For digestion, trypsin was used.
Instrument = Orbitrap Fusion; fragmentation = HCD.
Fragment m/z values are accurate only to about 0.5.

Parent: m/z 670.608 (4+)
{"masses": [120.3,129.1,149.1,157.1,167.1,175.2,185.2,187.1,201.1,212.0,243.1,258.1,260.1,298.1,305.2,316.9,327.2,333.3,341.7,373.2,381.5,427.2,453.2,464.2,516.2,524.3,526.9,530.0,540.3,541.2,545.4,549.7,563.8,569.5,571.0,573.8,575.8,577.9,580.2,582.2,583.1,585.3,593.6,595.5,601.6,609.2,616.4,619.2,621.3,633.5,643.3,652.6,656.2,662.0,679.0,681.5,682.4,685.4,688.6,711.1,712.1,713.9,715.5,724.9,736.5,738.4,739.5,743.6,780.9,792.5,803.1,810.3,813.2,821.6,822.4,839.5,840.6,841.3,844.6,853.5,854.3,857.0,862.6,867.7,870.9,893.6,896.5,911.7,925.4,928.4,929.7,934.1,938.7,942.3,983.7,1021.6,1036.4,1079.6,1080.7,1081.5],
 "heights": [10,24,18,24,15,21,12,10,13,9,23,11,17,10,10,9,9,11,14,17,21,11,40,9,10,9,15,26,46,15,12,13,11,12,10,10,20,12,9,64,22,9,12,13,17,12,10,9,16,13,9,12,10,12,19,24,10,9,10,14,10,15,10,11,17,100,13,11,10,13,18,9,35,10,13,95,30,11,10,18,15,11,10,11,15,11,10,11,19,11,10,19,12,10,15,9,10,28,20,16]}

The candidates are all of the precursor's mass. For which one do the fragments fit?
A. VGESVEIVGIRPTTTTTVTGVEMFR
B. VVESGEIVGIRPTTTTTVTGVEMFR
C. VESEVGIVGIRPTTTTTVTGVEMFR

Result: A, VGESVEIVGIRPTTTTTVTGVEMFR. Matched b and y ions: 21 for A, 18 for B and 17 for C.

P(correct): 99%
Marked peaks:
* 129.1 = a2
* 157.1 = b2 or y1-H2O
* 175.2 = y1
* 373.2 = b4
* 453.2 = y3
* 582.2 = y4
* 583.1 = y4 iso1
* 619.2 = b12++
* 681.5 = y5
* 682.4 = y5 iso1
* 738.4 = y6
* 739.5 = y6 iso1
* 839.5 = y7
* 840.6 = y7 iso1
* 934.1 = y17++
* 983.7 = y18++ or b10